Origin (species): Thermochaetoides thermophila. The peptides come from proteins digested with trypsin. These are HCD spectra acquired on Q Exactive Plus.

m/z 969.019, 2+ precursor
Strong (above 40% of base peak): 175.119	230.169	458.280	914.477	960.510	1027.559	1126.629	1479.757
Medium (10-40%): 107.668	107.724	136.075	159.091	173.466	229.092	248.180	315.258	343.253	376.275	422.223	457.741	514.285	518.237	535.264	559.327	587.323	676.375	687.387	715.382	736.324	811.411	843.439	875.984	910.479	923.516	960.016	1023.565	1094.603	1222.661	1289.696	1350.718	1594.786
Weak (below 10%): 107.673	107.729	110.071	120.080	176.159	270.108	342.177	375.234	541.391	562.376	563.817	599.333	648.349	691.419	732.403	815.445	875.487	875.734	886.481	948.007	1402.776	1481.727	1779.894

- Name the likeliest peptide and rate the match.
  (tmt)-IDEQQAIVYLC(cam)SLR 99%

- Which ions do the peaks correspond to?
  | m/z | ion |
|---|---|
| 175.119 | y1 +R |
| 375.234 | y3 +SL |
| 535.264 | y4 +C(cam) |
| 648.349 | y5 +L |
| 811.411 | y6 +Y |
| 910.479 | y7 +V |
| 1023.565 | y8 +I |
| 1094.603 | y9 +A |
| 1222.661 | y10 +Q |
| 1350.718 | y11 +Q |
| 1479.757 | y12 +E |
| 1594.786 | y13 +D |
| 343.253 | b1 +(tmt)-I |
| 458.280 | b2 +D |
| 587.323 | b3 +E |
| 715.382 | b4 +Q |
| 843.439 | b5 +Q |
| 914.477 | b6 +A |
| 1027.559 | b7 +I |
| 1126.629 | b8 +V |
| 1289.696 | b9 +Y |
| 1402.776 | b10 +L |
| 518.237 | y4-NH3 |
| 315.258 | a1 |
| 559.327 | a3 |
| 687.387 | a4 |
| 815.445 | a5 |
| 886.481 | a6 |
| 960.016 | prec-H2O^2 |
| 960.510 | prec-NH3^2 |
| 136.075 | Y immonium |
| 230.169 | whole tag |

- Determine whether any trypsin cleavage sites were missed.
  The peptide contains none.

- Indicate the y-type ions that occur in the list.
  y1, y3, y4, y5, y6, y7, y8, y9, y10, y11, y12 and y13.